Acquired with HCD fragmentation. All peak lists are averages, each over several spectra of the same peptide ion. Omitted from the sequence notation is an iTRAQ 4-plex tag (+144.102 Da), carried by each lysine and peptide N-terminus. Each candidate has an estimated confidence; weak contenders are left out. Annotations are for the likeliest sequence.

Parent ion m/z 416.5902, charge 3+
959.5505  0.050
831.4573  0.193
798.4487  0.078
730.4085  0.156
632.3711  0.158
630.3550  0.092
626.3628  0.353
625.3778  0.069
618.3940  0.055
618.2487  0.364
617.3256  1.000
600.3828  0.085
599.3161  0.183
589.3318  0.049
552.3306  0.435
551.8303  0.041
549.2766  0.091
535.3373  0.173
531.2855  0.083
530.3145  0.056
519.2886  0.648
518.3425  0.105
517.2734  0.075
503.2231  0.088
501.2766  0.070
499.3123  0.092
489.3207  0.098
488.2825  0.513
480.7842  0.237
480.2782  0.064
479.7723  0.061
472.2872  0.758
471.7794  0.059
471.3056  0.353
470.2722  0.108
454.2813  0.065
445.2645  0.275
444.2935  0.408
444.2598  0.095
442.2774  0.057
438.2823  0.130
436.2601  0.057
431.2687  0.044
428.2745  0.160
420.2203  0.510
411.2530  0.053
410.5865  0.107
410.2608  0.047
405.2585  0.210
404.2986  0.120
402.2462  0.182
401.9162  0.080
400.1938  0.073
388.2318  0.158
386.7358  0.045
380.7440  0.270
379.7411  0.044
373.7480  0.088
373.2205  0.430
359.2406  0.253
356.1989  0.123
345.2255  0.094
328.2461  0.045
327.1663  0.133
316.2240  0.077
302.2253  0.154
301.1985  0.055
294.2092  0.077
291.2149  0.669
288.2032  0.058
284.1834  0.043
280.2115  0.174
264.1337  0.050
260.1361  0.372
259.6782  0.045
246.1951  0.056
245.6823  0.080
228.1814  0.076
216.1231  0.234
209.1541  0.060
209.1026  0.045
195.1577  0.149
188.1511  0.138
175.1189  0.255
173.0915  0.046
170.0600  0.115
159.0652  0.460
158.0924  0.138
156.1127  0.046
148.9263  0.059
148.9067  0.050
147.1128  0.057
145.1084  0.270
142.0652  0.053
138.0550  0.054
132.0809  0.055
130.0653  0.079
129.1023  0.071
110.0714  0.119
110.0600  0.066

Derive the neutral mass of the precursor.
M = (m/z − 1.00728) × 3 = 1246.749 Da.

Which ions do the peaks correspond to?
145.11 (whole tag), 158.09 (y1-NH3), 175.12 (y1), 209.15 (b1^2), 259.68 (b2^2), 288.20 (y2), 316.22 (b3^2), 359.24 (y3), 380.74 (b4^2), 410.59 (p-H2O^3), 436.26 (b5-H2O^2), 445.26 (b5^2), 470.27 (y4-H2O), 471.78 (b6-H2O^2), 480.78 (b6^2), 488.28 (y4), 599.32 (y5-H2O), 617.33 (y5), 730.41 (y6), 831.46 (y7)

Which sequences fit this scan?
KTLEEAIR
Conf.: 0.99
Could also be: none close

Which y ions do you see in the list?
y1, y2, y3, y4, y5, y6 and y7.

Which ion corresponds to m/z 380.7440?
At m/z 380.7440: b4^2, corresponding to the first 4 residues (KTLE), charge 2+.

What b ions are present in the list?
b1, b2, b3, b4, b5 and b6.